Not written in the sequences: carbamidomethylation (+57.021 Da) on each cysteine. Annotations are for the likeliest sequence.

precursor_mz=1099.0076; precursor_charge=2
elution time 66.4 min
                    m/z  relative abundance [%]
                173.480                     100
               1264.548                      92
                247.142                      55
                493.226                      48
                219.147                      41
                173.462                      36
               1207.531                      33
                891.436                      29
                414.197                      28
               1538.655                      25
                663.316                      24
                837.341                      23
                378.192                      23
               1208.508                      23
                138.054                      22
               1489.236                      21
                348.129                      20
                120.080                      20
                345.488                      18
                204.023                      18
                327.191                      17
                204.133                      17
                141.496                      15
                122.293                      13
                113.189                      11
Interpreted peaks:
204.13 y2
378.19 y4
493.23 y5
663.32 y7
891.44 y9
1207.53 y13
1264.55 y14
247.14 b2
219.15 a2
414.20 internal VGEQ
120.08 imm(F)
Call: VFVGEQCIGGGSDVEGLDSSGK (probable)
Mods: only the fixed ones
Precursor mass error: +0.1 ppm
Backbone bonds with an ion: 8 of 21
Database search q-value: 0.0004
Protein match: Glutaredoxin-1 (ROHU_029365, A0A498LZX5)
Observed mass: 2196.001 Da

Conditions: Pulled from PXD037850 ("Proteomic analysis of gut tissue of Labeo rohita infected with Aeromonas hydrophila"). The biological material was derived from Labeo rohita. Recorded for this sample: material: intestine tissue; treatment: vehicle (PBS injection); time: 48 hours post infection. Enzymatic digestion was performed using trypsin. For these measurements the instrument was Orbitrap Fusion and fragmentation was done by HCD.